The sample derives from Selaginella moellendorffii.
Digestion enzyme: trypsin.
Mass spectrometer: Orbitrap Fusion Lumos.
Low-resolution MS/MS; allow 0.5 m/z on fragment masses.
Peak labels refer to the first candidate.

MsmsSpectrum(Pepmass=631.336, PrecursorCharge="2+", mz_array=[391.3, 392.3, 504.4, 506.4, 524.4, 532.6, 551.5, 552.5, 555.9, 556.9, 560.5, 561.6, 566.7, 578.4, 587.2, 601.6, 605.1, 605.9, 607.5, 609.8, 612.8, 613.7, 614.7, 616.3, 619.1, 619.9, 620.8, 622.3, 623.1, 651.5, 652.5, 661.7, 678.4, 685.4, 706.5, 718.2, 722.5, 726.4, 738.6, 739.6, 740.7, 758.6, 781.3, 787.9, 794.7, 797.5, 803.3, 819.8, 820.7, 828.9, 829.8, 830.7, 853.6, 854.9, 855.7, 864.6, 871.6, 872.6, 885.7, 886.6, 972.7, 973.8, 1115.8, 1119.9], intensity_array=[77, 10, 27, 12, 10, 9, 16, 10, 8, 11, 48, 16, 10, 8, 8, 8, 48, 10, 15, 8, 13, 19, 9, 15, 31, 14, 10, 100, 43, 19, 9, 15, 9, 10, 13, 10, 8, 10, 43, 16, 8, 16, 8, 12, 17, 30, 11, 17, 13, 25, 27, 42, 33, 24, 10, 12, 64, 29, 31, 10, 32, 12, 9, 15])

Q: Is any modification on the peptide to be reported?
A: No modifications to list.

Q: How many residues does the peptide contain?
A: The peptide has 11 residues.

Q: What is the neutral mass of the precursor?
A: Neutral mass = 2 × (m/z − 1.00728) = 1260.657 Da.

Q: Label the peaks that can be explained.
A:
| m/z | ion |
|---|---|
| 622.3 | prec-H2O(2+) |
| 391.3 | y3 |
| 871.6 | b8 |
| 560.5 | y9(2+) |
| 738.6 | y6 |
| 972.7 | y8 |
| 885.7 | y7 |
| 872.6 | b8 13C |
| 504.4 | y4 |
| 651.5 | y5 |
| 758.6 | b7 |
| 739.6 | y6 13C |
| 973.8 | y8 13C |
| 506.4 | b5-H2O |
| 524.4 | b5 |
| 886.6 | y7 13C |
| 392.3 | y3 13C |
| 1115.8 | b10 |
| 652.5 | y5 13C |

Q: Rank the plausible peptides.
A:
#1 AAFSFSFLPFK, probability 99%

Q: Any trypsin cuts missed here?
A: Zero.

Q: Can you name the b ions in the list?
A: b5, b7, b8 and b10.